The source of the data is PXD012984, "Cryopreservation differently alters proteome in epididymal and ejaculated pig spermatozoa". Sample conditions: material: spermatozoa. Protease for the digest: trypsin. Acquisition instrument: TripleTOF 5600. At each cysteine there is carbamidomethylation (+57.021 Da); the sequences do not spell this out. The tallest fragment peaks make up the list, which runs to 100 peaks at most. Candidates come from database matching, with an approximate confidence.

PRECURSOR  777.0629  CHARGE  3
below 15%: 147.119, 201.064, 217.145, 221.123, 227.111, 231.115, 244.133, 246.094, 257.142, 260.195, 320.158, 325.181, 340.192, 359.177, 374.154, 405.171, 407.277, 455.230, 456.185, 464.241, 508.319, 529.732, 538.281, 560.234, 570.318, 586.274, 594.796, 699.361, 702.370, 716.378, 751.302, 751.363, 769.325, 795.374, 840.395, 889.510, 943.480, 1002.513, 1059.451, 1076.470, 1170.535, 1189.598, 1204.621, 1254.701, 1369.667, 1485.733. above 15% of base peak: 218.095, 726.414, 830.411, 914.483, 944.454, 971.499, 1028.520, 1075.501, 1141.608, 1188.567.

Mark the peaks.
y2 = 260.195 | y4 = 508.319 | y6 = 726.414 | y8 = 914.483 | y9 = 971.499 | y10 = 1028.520 | y11 = 1141.608 | y12 = 1254.701 | b2 = 246.094 | b3 = 359.177 | b8 = 944.454 | b9 = 1075.501 | b10 = 1188.567 | b10 2+ = 594.796 | b4-H2O = 456.185 | b9-NH3 2+ = 529.732 | b10-NH3 2+ = 586.274 | b13-H2O 2+ = 699.361 | a2 = 218.095

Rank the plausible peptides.
NMLDKVNEMIIGGGMAFTFLK, 0.98

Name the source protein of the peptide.
Phosphoglycerate kinase 1 (PGK1, Q7SIB7), residues 226 to 246; the same sequence is also encoded elsewhere (other genes: 5).

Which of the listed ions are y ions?
y2, y4, y6, y8, y9, y10, y11 and y12.

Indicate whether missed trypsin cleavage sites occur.
The sequence shows 1: after K5.